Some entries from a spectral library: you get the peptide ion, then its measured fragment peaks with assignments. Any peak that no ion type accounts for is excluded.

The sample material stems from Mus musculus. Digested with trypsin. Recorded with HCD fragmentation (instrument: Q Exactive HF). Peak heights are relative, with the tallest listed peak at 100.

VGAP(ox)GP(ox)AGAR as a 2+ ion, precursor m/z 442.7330
129.103 / 7 a2
143.082 / 14 internal P(ox)G-CO
157.097 / 87 b2
171.076 / 25 internal P(ox)G
175.120 / 7 y1
185.092 / 5 internal AP(ox)
228.134 / 16 b3
242.115 / 4 internal GAP(ox)
244.135 / 10 y5^2
303.178 / 6 y3
313.148 / 1 internal P(ox)AGA
329.169 / 48 y7^2
355.163 / 2 internal AP(ox)GP(ox)
364.686 / 2 y8^2
374.214 / 4 y4
483.218 / 2 internal P(ox)GP(ox)AGA
487.262 / 36 y5
544.283 / 35 y6
640.302 / 4 y7-NH3
657.332 / 100 y7
728.367 / 10 y8
785.389 / 36 y9
How sure: probable, 90%